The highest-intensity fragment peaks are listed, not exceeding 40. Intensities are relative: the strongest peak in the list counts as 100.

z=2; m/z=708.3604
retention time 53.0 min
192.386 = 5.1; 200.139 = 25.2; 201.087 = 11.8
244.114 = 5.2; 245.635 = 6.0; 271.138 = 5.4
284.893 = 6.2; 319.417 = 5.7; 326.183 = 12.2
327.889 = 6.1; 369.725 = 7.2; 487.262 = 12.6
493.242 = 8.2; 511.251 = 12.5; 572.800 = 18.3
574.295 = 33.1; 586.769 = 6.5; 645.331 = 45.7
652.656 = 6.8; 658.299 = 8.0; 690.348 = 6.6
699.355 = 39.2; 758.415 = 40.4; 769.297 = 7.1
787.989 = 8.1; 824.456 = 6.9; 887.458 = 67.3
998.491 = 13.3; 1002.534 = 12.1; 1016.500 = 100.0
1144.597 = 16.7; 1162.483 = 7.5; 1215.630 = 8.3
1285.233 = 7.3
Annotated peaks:
y5	487.262
y6 +S	574.295
y7 +A	645.331
y8 +L	758.415
y9 +E	887.458
y10 +E	1016.500
y11 +K	1144.597
y11++	572.800
y12 +A	1215.630
b2 +EA	201.087
b6	658.299
y3-NH3	326.183
y10-H2O	998.491
b5-H2O	511.251
parent-H2O++	699.355
internal AK	200.139
Top hit: EAAKEELASGSPAR, very strong, 99%
Modified residues: none | Elemental formula: C58H98N18O23 | Calculated monoisotopic mass: 1414.7052 Da | Explained intensity: 79% | Protein: Outer membrane lipoprotein BamD-like domain-containing protein (CT0017, Q8KGF1) | Species: Chlorobaculum tepidum | Peptide ends: one end was not made by the enzyme | Order taken from the database: E1-A2, G10-R14

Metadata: Species sampled: Chlorobaculum tepidum TLS. Recorded for this sample: material: whole cell lysate; time: 40 hours post incubation. Enzymatic digestion was performed using trypsin. The fragmentation method was HCD.